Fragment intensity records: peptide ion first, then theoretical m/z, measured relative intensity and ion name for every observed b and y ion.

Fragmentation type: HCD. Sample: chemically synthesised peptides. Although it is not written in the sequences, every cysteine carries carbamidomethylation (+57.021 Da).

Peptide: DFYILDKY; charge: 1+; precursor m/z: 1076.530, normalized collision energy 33
263.103 49 b2
310.176 20 y2
425.203 13 y3
426.166 100 b3
538.287 15 y4
539.250 25 b4
651.371 8 y5
652.334 4 b5
814.435 3 y6

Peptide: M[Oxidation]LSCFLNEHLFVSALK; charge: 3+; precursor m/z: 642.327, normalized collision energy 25
147.113 7 y1
260.197 3 y2
261.127 39 b2
331.234 1 y3
348.159 8 b3
418.266 5 y4
457.777 5 y8++
517.334 3 y5
522.298 3 y9++
574.747 3 b9++
579.319 19 y10++
631.289 2 b10++
635.861 22 y11++
655.258 1 b5
664.403 8 y6
709.396 18 y12++
777.487 5 y7
789.411 23 y13++
832.927 100 y14++
889.469 10 y15++
914.546 3 y8
1043.588 1 y9
1157.631 3 y10

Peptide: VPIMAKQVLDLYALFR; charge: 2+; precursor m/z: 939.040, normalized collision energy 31
175.119 18 y1
197.128 46 b2
310.213 33 b3
322.187 9 y2
435.271 9 y3
441.253 33 b4
506.309 14 y4
512.290 30 b5
640.385 21 b6
669.372 23 y5
683.398 15 y11++
718.917 6 y12++
768.444 29 b7
782.456 58 y6
784.437 21 y13++
840.979 4 y14++
867.512 13 b8
889.505 42 y15++
897.483 34 y7
980.596 5 b9
1010.567 70 y8
1095.623 6 b10
1109.635 62 y9
1208.707 2 b11
1237.694 100 y10
1365.789 58 y11
1436.826 51 y12
1567.866 31 y13
1680.951 19 y14

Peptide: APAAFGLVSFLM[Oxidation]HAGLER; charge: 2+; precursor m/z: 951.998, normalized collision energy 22
175.119 21 y1
240.134 10 b3
304.162 7 y2
311.171 15 b4
417.246 9 y3
458.240 24 b5
474.267 36 y4
515.261 12 b6
545.304 28 y5
628.345 40 b7
682.363 28 y6
723.382 18 y13++
727.414 81 b8
796.916 25 y14++
814.446 16 b9
829.398 22 y7
832.435 27 y15++
867.953 34 y16++
916.480 15 y17++
942.483 49 y8
961.514 10 b10
1074.598 16 b11
1089.551 24 y9
1176.583 100 y10
1221.634 18 b12
1275.651 43 y11
1358.693 16 b13
1388.735 12 y12
1429.730 27 b14
1445.757 31 y13
1592.825 10 y14
1599.835 10 b16
1728.878 13 b17

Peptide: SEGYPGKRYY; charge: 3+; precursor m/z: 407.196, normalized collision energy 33
182.081 2 y1
217.082 9 b2
274.103 2 b3
343.685 2 y5++
392.211 100 y6++
473.743 4 y7++
501.246 6 y3
502.253 5 y8++
566.775 2 y9++
629.341 8 y4
686.362 43 y5
783.415 65 y6

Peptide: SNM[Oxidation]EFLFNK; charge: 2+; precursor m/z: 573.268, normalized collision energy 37
147.113 40 y1
202.082 43 b2
261.156 100 y2
349.118 14 b3
408.224 73 y3
478.160 6 b4
521.308 39 y4
625.229 3 b5
668.377 38 y5
797.419 21 y6
944.455 8 y7

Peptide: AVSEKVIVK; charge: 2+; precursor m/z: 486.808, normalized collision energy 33
147.113 72 y1
171.113 51 b2
246.181 30 y2
258.145 18 b3
359.265 21 y3
387.187 6 b4
401.755 41 y7++
451.289 19 y8++
458.334 17 y4
515.282 11 b5
586.429 20 y5
614.351 41 b6
715.471 12 y6
727.435 24 b7
802.503 100 y7
826.503 6 b8
901.572 3 y8

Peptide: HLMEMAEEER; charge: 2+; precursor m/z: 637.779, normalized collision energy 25
175.119 6 y1
251.150 64 b2
304.162 8 y2
382.191 6 b3
433.204 5 y3
511.233 5 b4
562.247 2 y4
633.284 6 y5
764.324 10 y6
842.354 2 b7
893.367 17 y7
971.396 5 b8
1024.407 100 y8
1100.439 2 b9
1137.491 27 y9

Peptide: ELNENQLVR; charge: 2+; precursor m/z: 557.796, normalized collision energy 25
175.119 63 y1
243.134 25 b2
274.187 47 y2
357.177 6 b3
379.711 2 y6++
387.271 35 y3
436.733 32 y7++
486.219 3 b4
493.275 9 y8++
515.330 30 y4
600.262 2 b5
629.373 70 y5
728.321 2 b6
758.416 42 y6
841.405 2 b7
872.458 100 y7
940.473 2 b8

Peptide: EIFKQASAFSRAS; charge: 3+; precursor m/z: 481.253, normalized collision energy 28
106.050 3 y1
243.134 7 b2
284.148 30 y5++
319.666 3 y6++
333.188 7 y3
363.182 1 y7++
390.202 1 b3
420.220 88 y4
526.778 15 y10++
567.289 100 y5
600.312 31 y11++
633.336 4 b11++
638.326 51 y6
646.356 2 b5
656.854 2 y12++
717.393 2 b6
725.358 21 y7
796.395 7 y8
804.425 2 b7
875.462 2 b8
924.453 8 y9